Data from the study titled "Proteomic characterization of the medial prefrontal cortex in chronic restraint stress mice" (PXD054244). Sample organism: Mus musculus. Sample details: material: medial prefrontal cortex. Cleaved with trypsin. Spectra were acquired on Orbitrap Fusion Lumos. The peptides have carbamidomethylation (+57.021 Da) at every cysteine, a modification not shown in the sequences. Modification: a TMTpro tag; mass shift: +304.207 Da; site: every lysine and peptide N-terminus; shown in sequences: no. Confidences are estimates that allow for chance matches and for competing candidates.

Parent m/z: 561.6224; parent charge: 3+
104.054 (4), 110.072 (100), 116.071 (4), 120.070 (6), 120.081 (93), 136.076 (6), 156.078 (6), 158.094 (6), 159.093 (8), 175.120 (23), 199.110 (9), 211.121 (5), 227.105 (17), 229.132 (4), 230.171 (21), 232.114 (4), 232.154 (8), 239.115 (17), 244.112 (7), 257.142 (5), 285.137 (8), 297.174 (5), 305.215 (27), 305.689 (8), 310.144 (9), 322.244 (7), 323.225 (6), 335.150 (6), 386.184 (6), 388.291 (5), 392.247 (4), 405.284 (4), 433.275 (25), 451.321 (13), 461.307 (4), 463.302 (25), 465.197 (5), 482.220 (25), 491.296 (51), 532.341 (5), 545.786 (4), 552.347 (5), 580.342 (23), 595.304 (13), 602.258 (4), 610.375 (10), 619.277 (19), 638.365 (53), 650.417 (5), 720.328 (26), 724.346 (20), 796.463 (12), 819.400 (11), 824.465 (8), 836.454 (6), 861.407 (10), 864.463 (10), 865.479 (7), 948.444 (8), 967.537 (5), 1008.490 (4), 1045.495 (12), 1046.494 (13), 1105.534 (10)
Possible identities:
1. WFPEVTHFCR 0.99
Formula: C73[13C]7H112N18[15N]2O18S
Share of listed intensity explained: 68%
Bonds covered: 9 of 9
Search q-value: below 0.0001
From protein: Rho-related GTP-binding protein RhoF (Rhof, Q8BYP3)
Organism: Mus musculus
What each peak is:
- Imm-H, 110.072
- Imm-F, 120.081
- y1-NH3, 158.094
- Imm-W, 159.093
- y1, 175.120
- int(PE-CO), 199.110
- int(TH-CO), 211.121
- int(PE), 227.105
- int(TH), 239.115
- int(HF-CO), 257.142
- int(HF), 285.137
- intact tag, 305.215
- y4²⁺, 310.144
- y2, 335.150
- int(THF), 386.184
- a1, 463.302
- y3-NH3, 465.197
- y3, 482.220
- b1, 491.296
- y4-NH3, 602.258
- a2, 610.375
- y4, 619.277
- b2, 638.365
- y5, 720.328
- y6, 819.400
- b4, 864.463
- y7, 948.444
- y8, 1045.495
- y8+i, 1046.494